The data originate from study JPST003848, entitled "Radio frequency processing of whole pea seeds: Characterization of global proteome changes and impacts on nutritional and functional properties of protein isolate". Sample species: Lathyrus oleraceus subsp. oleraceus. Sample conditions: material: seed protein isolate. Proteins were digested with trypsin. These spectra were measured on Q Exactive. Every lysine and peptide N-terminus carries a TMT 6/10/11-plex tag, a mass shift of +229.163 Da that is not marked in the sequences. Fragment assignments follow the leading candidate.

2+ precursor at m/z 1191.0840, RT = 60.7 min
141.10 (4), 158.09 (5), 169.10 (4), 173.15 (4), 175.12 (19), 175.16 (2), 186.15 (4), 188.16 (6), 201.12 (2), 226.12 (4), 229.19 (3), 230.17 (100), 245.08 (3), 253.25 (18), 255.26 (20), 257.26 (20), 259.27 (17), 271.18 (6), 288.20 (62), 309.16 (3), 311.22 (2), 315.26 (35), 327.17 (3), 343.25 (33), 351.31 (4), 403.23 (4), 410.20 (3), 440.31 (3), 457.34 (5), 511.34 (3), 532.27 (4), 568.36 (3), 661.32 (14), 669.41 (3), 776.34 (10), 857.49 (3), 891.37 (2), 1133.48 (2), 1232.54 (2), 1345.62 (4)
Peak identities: no ion series assigned
Hits: no confident match